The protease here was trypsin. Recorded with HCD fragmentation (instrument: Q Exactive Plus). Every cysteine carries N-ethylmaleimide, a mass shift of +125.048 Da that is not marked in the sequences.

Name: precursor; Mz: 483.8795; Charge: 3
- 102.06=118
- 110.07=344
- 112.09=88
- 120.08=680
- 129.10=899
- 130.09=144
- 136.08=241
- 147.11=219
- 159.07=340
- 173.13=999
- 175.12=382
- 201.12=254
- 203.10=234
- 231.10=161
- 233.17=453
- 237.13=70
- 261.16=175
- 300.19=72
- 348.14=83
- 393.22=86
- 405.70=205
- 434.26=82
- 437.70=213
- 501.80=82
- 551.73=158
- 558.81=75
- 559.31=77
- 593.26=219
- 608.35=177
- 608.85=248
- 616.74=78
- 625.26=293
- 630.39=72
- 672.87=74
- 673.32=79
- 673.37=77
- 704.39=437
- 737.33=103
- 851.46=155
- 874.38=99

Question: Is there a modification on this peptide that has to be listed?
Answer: Yes; oxidation on M8.

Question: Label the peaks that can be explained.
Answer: 175.12 y1+; 737.33 y6+; 874.38 y7+; 437.70 y7++; 551.73 y8++; 625.26 y9++; 201.12 b2+; 673.32 y6-CH4SO+; 405.70 y7-CH4SO++; 593.26 y9-CH4SO++; 616.74 y9-NH3++; 173.13 a2+; 110.07 immonium H; 112.09 immonium R-NH3; 120.08 immonium F

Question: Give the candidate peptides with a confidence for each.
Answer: {"SIFCHNSM(+15.99)VDR": "99%"}

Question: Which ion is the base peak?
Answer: Ion a2+ is the peak at m/z 173.13: the first 2 residues (SI), charge 1+, minus CO.

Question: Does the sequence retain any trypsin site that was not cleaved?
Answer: No, none.

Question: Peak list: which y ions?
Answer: y1, y6, y7, y8 and y9.